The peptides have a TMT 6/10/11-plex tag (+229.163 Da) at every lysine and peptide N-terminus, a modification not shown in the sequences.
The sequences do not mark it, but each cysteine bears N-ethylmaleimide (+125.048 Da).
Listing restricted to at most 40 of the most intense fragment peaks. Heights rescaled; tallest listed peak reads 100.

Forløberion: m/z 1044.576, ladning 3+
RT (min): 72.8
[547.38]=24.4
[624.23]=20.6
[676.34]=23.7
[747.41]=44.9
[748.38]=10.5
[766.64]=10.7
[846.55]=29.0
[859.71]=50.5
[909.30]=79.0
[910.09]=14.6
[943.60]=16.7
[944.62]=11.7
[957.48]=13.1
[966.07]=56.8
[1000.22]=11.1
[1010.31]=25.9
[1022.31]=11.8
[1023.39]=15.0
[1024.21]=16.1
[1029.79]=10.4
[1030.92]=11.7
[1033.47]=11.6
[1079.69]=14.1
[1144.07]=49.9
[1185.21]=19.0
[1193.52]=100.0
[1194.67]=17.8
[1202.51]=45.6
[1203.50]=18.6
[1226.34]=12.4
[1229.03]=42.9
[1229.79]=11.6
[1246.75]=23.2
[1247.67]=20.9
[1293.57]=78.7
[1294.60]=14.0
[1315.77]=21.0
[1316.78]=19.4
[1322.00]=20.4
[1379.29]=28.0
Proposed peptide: KTFPTVNPSTGEVICQVAEGNK (confidence 99%)
PTMs: only the fixed ones; Formula: C130[13C]12H230N31[15N]3O42S; Calculated monoisotopic mass: 3130.6941 Da; Explained intensity: 68%; Backbone bonds with an ion: 11 of 21; Protein match: Aldehyde dehydrogenase, mitochondrial (Aldh2, P47738); Organism: Mus musculus
Peak identities:
ion	m/z
b17 2+	1193.52
b13 2+	909.30
b19 2+	1293.57
b12 2+	859.71
b16 2+	1144.07
y8	1202.51
y5	747.41
b18 2+	1229.03
y6	846.55
y3	547.38
y4	676.34
b7	1246.75
y9 or a8	1315.77
b7 iso1	1247.67
b20 2+	1322.00
y8 iso1	1203.50
y15 2+	943.60
b15 2+	1079.69
y7-NH3	957.48
b10 2+	766.64
y5 iso1	748.38

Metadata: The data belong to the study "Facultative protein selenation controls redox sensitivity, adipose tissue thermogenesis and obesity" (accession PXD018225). The sample material stems from Mus musculus. The protease used was trypsin. Data were collected with CID fragmentation on LTQ Orbitrap Velos. Fragment m/z values are accurate only to about 0.5.